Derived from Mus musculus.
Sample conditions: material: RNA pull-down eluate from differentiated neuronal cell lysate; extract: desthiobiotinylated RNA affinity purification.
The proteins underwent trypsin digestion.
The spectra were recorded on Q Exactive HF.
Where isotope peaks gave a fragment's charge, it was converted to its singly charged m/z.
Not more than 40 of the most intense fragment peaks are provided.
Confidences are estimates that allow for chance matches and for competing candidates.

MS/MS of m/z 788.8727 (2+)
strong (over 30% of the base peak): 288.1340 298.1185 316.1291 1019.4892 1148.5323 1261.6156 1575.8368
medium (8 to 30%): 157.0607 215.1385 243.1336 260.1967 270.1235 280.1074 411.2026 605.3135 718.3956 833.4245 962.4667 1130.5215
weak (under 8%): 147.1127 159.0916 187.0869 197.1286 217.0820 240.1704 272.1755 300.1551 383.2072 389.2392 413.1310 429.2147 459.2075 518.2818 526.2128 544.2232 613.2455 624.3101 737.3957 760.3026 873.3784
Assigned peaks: 147.1127 [y1] | 260.1967 [y2] | 389.2392 [y3] | 518.2818 [y4] | 605.3135 [y5] | 718.3956 [y6] | 833.4245 [y7] | 962.4667 [y8] | 1019.4892 [y9] | 1148.5323 [y10] | 1261.6156 [y11] | 316.1291 [b2] | 429.2147 [b3] | 1130.5215 [y10-H2O] | 298.1185 [b2-H2O] | 411.2026 [b3-H2O] | 288.1340 [a2] | 215.1385 [int LE-CO] | 217.0820 [int SE] | 243.1336 [int LE] | 300.1551 [int LEG] | 459.2075 [int LSEE] | 159.0916 [immonium W]
Leading candidate: EWLEGEDLSEELK
Confidence in the match: confident, 99%
Modifications: none | Molecular formula: C69H105N15O27 | Calculated mass: 1575.7304 Da | Precursor error: +0.3 ppm | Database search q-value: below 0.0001 | Source protein: Cytoskeleton-associated protein 5 (Ckap5, A2AGT5) | Residues: 976-988 | Species: Mus musculus | Observed mass: 1575.731 Da | Order not fixed by the main ion series: E1-W2